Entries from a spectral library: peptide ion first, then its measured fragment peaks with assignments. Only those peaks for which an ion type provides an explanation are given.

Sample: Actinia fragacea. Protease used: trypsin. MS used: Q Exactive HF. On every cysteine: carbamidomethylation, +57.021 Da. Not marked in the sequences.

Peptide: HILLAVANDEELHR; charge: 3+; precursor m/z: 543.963
BEGIN PEAKS
* 110.071;903 immonium H
* 175.118;614 y1
* 199.180;287 int(IL-CO)
* 215.138;613 int(EL-CO)
* 223.155;751 a2
* 227.174;389 int(IL)
* 243.133;374 int(EL)
* 251.149;430 b2
* 364.232;298 b3
* 425.260;353 y3
* 477.315;339 b4
* 548.352;999 b5
* 554.301;271 y4
* 603.305;265 b11²⁺
* 647.425;457 b6
* 665.332;238 y5-H2O
* 683.341;294 y5
* 798.366;392 y6
* 912.410;480 y7
* 983.444;593 y8
* 1153.555;223 y10
END PEAKS
Assignment confidence: very high